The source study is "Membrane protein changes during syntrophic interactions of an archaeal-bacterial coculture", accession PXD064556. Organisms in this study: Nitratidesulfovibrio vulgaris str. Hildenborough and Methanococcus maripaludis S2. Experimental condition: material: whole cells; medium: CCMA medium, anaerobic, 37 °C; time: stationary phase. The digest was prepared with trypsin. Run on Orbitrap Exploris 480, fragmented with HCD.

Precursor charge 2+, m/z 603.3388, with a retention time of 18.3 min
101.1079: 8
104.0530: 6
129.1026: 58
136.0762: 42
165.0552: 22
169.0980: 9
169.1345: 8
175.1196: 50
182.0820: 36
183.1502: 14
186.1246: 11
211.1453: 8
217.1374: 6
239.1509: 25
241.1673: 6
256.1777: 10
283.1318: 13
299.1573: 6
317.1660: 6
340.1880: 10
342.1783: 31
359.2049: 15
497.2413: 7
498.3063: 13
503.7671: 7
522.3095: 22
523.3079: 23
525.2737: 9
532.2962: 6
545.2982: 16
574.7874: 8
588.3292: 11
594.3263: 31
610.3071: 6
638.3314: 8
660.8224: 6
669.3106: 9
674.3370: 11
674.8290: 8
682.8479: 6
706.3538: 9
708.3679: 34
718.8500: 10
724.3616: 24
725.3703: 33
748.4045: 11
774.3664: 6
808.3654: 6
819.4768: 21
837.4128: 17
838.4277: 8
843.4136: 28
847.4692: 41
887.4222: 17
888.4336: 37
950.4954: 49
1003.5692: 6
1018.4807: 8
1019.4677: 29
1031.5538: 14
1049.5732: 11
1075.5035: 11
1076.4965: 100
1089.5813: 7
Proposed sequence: VRLEYSVPSR 99%
Molecular formula: C53H88N16O16
Monoisotopic mass: 1204.6564 Da
Share of listed intensity explained: 36%
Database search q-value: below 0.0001
Precursor neutral mass: 1204.663 Da
Stretches of unproven order: V1-R2, Y5-S6, P8-S9
What each peak is:
101.1079: 8 (n/a)
104.0530: 6 (n/a)
129.1026: 58 (n/a)
136.0762: 42 (imm Y)
165.0552: 22 (n/a)
169.0980: 9 (n/a)
169.1345: 8 (n/a)
175.1196: 50 (y1)
182.0820: 36 (n/a)
183.1502: 14 (n/a)
186.1246: 11 (n/a)
211.1453: 8 (n/a)
217.1374: 6 (n/a)
239.1509: 25 (b2-NH3)
241.1673: 6 (n/a)
256.1777: 10 (b2)
283.1318: 13 (n/a)
299.1573: 6 (n/a)
317.1660: 6 (n/a)
340.1880: 10 (n/a)
342.1783: 31 (y3-NH3)
359.2049: 15 (y3)
497.2413: 7 (n/a)
498.3063: 13 (b4)
503.7671: 7 (n/a)
522.3095: 22 (n/a)
523.3079: 23 (n/a)
525.2737: 9 (n/a)
532.2962: 6 (n/a)
545.2982: 16 (n/a)
574.7874: 8 (n/a)
588.3292: 11 (n/a)
594.3263: 31 (p-H2O++)
610.3071: 6 (n/a)
638.3314: 8 (n/a)
660.8224: 6 (n/a)
669.3106: 9 (n/a)
674.3370: 11 (n/a)
674.8290: 8 (n/a)
682.8479: 6 (n/a)
706.3538: 9 (n/a)
708.3679: 34 (y6)
718.8500: 10 (n/a)
724.3616: 24 (n/a)
725.3703: 33 (n/a)
748.4045: 11 (b6)
774.3664: 6 (n/a)
808.3654: 6 (n/a)
819.4768: 21 (a7)
837.4128: 17 (y7)
838.4277: 8 (n/a)
843.4136: 28 (n/a)
847.4692: 41 (b7)
887.4222: 17 (n/a)
888.4336: 37 (n/a)
950.4954: 49 (y8)
1003.5692: 6 (n/a)
1018.4807: 8 (n/a)
1019.4677: 29 (n/a)
1031.5538: 14 (b9)
1049.5732: 11 (n/a)
1075.5035: 11 (n/a)
1076.4965: 100 (n/a)
1089.5813: 7 (y9-NH3)